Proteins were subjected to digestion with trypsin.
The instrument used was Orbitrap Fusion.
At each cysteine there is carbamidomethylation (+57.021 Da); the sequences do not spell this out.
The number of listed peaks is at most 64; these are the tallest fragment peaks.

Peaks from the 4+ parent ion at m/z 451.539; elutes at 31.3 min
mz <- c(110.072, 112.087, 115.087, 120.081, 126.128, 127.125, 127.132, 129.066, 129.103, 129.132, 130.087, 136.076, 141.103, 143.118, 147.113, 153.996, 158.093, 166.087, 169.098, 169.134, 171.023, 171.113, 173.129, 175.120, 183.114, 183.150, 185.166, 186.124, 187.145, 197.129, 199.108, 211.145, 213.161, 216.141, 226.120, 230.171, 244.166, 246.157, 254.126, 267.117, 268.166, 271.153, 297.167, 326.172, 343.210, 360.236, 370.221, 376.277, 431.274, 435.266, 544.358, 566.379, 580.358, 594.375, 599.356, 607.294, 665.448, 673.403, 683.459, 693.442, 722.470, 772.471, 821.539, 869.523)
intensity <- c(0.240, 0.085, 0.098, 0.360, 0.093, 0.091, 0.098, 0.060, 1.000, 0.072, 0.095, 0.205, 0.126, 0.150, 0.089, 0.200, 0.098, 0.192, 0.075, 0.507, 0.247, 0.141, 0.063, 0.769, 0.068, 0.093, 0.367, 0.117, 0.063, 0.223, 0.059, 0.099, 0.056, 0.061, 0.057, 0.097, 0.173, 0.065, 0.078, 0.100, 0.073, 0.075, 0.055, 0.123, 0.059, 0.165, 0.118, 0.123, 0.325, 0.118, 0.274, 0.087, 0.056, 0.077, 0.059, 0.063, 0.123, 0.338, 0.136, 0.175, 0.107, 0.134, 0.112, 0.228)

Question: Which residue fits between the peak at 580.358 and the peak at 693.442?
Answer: A gap of 113.084 fits leucine or isoleucine (L/I), residue mass 113.084.

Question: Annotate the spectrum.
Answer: 175.12 y(1) +R, 360.24 y(3) +GK, 431.27 y(4) +A, 216.14 y(4)++, 544.36 y(5) +L, 673.40 y(6) +E, 772.47 y(7) +V, 869.52 y(8) +P, 435.27 y(8)++, 213.16 b(2) +LV, 580.36 b(5) +NRP, 693.44 b(6) +L, 158.09 y(1)-NH3, 343.21 y(3)-NH3, 185.17 a(2), 665.45 a(6), 326.17 internal PVE, 370.22 internal VNR, 112.09 Imm-R-NH3

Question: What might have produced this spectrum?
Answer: LVNRPLIKPVELAGKR
Estimated confidence: 0.99

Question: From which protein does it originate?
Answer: Short chain dehydrogenase (MAV_4597, A0A0H3A0Q3), residues 27 to 42.